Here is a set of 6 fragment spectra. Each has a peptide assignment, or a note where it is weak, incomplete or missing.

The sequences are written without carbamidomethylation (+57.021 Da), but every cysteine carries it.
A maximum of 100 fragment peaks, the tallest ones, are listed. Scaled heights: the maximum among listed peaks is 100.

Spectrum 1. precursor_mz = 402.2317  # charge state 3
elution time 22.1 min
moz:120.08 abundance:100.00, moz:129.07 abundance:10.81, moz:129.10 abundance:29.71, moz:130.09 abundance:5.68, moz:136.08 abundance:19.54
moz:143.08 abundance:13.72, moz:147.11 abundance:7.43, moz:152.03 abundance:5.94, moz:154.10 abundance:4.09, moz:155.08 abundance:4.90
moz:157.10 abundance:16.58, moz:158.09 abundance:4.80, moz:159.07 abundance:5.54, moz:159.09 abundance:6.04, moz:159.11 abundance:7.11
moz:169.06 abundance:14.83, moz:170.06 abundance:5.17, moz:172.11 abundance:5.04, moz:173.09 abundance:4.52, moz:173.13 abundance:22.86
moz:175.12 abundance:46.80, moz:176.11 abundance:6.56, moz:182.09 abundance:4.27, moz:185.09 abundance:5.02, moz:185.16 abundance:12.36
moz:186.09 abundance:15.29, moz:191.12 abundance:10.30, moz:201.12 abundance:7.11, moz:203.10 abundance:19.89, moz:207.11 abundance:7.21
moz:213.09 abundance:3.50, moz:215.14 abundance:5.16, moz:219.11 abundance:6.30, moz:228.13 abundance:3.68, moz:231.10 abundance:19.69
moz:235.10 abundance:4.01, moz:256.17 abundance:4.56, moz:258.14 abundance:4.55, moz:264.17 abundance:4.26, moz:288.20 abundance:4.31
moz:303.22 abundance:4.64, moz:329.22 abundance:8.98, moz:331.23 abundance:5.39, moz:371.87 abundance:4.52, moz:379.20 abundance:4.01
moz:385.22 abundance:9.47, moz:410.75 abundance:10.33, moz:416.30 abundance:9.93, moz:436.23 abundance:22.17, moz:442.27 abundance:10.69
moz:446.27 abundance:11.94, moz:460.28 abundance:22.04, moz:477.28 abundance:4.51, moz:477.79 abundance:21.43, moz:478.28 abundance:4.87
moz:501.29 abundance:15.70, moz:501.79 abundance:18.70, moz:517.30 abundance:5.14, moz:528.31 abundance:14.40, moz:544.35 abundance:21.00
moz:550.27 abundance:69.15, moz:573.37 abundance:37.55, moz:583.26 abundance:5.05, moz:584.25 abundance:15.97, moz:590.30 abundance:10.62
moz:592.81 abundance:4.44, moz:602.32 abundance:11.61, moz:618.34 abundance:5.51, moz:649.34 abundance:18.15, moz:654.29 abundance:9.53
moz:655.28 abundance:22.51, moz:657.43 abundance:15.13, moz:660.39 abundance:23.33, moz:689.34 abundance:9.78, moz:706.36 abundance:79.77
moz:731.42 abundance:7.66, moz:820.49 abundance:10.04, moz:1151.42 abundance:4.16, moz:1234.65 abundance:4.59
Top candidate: GQQAYLQLKR, 0.99
Monoisotopic mass: 1203.6724 Da
Backbone bonds with an ion: 8 of 9
Precursor neutral mass: 1203.673 Da
What each peak is: 136.08: imm Y, 158.09: a2, 169.06: b2-NH3, 175.12: y1, 186.09: b2, 264.17: y4-NH3(2+), 303.22: y2, 329.22: y5(2+), 410.75: y6(2+), 416.30: y3, 446.27: y7(2+), 501.79: y8-NH3(2+), 544.35: y4, 657.43: y5, 820.49: y6

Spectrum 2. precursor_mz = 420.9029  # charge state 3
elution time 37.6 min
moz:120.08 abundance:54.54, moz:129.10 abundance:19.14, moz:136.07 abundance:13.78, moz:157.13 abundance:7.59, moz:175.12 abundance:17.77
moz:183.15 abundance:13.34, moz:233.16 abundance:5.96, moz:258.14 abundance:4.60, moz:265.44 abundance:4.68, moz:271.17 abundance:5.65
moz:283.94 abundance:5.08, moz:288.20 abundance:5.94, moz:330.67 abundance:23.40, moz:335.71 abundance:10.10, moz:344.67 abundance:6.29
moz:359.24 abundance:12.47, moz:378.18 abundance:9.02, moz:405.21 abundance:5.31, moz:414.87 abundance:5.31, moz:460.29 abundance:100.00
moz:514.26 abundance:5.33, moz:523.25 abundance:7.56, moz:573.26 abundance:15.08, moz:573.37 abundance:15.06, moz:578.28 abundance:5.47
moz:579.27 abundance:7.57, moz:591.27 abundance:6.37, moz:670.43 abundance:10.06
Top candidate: EKEGFPITALR, 0.50 or EKEGFPITAIR, 0.50
Precursor neutral mass: 1259.687 Da
What each peak is for the first candidate: 120.08: imm F, 175.12: y1, 258.14: b2, 271.17: y2-NH3, 288.20: y2, 335.71: y6(2+), 344.67: b6(2+), 359.24: y3, 460.29: y4, 573.26: b5-H2O, 573.37: y5, 591.27: b5, 670.43: y6

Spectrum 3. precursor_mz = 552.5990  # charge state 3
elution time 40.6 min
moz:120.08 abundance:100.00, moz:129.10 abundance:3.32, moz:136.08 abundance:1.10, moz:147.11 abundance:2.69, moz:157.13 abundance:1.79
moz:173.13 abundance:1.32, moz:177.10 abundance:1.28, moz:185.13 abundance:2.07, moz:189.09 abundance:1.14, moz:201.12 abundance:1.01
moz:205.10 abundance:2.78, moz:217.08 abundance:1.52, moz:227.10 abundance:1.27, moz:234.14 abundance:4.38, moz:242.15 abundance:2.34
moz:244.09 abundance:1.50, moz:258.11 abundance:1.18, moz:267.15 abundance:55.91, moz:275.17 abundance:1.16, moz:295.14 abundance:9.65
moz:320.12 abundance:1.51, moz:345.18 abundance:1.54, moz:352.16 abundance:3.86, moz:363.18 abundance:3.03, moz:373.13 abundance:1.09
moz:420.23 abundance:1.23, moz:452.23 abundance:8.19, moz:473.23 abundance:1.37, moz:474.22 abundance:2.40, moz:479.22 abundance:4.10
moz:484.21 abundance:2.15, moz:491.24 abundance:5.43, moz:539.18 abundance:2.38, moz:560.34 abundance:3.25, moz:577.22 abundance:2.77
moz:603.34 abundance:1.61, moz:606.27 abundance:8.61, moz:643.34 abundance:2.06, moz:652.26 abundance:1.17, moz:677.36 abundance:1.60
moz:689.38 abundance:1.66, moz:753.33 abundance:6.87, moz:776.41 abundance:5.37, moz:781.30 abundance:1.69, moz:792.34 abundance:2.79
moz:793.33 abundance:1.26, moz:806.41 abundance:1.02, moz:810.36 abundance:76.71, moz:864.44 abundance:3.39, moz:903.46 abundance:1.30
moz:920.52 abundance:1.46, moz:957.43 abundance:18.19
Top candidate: M[+15.9949]FEDLEVSEATLQK, 0.99
Monoisotopic mass: 1654.7760 Da
Backbone bonds with an ion: 8 of 13
Precursor neutral mass: 1654.775 Da
What each peak is: 120.08: imm F, 129.10: y1-H2O, 147.11: y1, 275.17: y2, 539.18: b4, 560.34: y5, 652.26: b5, 689.38: y6, 776.41: y7, 781.30: b6

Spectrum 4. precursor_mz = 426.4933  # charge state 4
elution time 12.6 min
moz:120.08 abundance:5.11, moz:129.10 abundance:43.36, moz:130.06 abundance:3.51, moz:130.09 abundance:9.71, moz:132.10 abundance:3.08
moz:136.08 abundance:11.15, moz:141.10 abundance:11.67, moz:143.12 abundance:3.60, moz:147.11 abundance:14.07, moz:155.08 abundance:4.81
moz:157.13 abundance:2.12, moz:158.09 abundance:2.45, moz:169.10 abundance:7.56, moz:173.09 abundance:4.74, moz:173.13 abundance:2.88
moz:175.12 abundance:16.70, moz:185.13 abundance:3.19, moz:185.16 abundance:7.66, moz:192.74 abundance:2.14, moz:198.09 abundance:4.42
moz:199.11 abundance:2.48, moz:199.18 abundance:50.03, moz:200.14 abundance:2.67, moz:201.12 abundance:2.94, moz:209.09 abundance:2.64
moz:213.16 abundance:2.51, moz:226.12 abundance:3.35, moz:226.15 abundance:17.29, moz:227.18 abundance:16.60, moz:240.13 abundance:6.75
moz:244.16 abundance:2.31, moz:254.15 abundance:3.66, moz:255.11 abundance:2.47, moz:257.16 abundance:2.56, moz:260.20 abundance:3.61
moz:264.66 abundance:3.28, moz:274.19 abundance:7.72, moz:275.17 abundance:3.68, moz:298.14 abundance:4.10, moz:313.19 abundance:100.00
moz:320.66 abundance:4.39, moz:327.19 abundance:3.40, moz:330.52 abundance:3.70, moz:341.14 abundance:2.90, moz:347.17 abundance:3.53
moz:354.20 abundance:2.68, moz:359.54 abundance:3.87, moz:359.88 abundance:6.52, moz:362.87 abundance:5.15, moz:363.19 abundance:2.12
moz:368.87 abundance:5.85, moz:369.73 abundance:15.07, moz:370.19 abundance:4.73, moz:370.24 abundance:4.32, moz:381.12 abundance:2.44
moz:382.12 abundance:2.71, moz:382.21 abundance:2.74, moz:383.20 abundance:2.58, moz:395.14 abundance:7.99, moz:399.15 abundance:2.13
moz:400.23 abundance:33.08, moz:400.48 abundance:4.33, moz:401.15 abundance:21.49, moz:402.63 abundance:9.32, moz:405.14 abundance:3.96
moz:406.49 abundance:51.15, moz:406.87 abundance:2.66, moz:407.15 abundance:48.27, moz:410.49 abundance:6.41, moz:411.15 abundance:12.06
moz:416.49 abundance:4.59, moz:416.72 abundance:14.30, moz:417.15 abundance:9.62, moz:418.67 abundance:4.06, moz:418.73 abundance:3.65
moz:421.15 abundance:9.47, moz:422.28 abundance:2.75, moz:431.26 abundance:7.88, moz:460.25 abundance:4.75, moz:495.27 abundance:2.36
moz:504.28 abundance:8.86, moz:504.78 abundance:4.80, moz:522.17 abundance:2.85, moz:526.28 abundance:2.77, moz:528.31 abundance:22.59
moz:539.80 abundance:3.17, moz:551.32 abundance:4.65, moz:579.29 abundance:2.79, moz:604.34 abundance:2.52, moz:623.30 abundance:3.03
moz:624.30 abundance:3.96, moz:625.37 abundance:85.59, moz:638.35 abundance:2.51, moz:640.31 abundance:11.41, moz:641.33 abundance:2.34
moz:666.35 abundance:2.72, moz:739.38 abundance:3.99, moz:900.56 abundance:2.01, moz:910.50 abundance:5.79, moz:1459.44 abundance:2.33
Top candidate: APAEKPSKPTAPPGVQK, 0.99
Monoisotopic mass: 1701.9414 Da
Backbone bonds with an ion: 8 of 16
Precursor neutral mass: 1701.944 Da
What each peak is: 129.10: y1-H2O, 130.09: y1-NH3, 141.10: a2, 147.11: y1, 169.10: b2, 240.13: b3, 254.15: internal PGV, 257.16: y2-H2O, 264.66: y5(2+), 275.17: y2, 298.14: internal PAE, 313.19: y6(2+), 382.21: internal PGVQ, 431.26: y4, 495.27: b10-H2O(2+), 504.28: b10(2+), 528.31: y5, 539.80: b11(2+)

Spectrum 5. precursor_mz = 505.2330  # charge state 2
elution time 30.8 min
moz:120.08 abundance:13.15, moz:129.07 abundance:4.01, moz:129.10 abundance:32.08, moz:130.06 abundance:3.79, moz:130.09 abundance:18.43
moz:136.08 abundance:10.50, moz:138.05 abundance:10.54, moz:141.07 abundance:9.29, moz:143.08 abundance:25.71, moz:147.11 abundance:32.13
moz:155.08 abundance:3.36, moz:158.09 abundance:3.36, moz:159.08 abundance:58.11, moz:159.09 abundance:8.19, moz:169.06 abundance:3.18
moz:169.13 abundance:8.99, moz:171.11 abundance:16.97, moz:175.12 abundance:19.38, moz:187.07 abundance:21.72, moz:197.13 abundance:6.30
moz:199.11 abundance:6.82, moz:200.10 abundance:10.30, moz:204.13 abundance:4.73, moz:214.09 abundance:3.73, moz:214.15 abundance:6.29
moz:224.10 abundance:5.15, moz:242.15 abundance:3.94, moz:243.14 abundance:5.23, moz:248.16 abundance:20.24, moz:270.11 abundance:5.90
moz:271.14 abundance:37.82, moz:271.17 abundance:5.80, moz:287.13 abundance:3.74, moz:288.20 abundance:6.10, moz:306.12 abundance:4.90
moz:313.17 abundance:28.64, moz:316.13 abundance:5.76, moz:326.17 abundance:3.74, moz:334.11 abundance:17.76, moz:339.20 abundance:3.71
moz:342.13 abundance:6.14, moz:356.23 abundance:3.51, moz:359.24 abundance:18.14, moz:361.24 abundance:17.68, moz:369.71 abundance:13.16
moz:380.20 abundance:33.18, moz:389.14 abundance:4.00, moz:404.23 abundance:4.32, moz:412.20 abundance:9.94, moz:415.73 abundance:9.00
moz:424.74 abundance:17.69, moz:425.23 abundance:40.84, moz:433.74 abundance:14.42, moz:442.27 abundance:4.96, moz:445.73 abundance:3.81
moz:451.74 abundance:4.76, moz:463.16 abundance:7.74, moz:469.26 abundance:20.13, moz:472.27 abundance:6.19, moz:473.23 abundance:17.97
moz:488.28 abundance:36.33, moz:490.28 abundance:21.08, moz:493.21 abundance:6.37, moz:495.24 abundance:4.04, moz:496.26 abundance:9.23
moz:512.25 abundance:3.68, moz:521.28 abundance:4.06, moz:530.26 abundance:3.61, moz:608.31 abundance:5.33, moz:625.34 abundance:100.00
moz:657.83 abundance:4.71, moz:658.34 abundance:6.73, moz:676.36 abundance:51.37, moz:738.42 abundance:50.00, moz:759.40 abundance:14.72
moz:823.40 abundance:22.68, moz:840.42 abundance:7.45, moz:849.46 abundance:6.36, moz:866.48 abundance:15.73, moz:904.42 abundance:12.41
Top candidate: DAM[+15.9949]WELTK, 0.90
Monoisotopic mass: 1008.4586 Da
Backbone bonds with an ion: 6 of 7
Precursor neutral mass: 1008.451 Da
What each peak is: 129.10: y1-H2O, 130.09: y1-NH3, 147.11: y1, 159.08: a2, 159.09: imm W, 169.06: b2-H2O, 187.07: b2, 248.16: y2, 270.11: b3-CH4SO, 334.11: b3, 361.24: y3, 380.20: y6-CH4SO(2+), 412.20: y6(2+), 463.16: internal M[+15.9949]WE, 472.27: y4-H2O, 473.23: p-CH4SO(2+), 490.28: y4, 530.26: internal WELT, 676.36: y5, 759.40: y6-CH4SO, 823.40: y6

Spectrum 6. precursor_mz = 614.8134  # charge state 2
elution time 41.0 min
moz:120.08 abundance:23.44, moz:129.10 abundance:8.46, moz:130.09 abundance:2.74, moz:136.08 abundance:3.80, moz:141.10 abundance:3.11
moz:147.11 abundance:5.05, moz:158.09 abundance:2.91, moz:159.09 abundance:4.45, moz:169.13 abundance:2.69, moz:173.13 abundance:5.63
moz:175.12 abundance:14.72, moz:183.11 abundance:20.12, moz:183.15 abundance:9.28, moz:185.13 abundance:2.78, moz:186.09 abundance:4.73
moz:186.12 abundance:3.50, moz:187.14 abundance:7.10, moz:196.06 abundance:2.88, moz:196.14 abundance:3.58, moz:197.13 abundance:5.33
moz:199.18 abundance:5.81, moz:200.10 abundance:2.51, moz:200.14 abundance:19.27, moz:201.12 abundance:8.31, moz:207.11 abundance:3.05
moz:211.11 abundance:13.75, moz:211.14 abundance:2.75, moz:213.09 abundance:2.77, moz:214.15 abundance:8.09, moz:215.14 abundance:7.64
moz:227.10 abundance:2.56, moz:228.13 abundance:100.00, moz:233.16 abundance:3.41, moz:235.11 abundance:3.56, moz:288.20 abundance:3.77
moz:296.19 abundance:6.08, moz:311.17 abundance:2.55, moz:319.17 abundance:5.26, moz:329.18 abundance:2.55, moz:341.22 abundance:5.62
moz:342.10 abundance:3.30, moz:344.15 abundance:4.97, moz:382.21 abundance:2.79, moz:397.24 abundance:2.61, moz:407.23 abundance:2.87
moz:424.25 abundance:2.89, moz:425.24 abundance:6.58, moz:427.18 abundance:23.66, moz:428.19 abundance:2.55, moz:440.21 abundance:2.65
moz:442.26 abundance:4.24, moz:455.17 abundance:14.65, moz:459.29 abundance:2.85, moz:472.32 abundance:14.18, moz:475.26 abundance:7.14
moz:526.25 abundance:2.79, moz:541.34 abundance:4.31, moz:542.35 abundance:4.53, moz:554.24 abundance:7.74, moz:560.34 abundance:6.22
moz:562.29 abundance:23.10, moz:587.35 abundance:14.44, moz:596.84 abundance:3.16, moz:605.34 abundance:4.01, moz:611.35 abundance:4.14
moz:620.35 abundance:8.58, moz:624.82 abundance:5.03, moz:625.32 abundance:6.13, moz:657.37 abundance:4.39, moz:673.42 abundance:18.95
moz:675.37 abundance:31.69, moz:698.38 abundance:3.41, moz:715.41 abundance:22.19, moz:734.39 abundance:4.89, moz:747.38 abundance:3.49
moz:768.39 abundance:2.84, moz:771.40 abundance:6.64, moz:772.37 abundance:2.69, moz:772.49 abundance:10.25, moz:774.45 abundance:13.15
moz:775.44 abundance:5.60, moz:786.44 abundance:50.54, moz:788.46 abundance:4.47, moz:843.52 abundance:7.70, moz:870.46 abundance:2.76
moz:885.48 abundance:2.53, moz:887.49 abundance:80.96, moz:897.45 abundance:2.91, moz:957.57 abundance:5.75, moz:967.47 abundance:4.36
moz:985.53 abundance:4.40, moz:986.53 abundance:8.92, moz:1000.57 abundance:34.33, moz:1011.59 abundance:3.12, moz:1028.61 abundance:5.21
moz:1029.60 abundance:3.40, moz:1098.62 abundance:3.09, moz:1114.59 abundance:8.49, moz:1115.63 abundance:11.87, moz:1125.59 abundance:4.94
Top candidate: [-17.0265]-QDDIVISGVSGR, 0.90
Monoisotopic mass: 1227.6095 Da
Backbone bonds with an ion: 7 of 11
Precursor neutral mass: 1227.612 Da
What each peak is: 158.09: y1-NH3, 175.12: y1, 319.17: y3, 329.18: y7-H2O(2+), 342.10: b3, 427.18: a4, 455.17: b4, 475.26: y5, 526.25: a5, 554.24: b5, 562.29: y6, 657.37: y7-H2O, 675.37: y7, 774.45: y8, 985.53: y10-NH3

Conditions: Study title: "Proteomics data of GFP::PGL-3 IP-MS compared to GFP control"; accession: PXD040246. Sample source (organism): Caenorhabditis elegans. Conditions of this sample: material: embryos; treatment: heat stress (26 °C); extract: GFP-Trap immunoprecipitation. The proteins had been digested by trypsin. How were the spectra acquired? On Orbitrap Exploris 480, using HCD.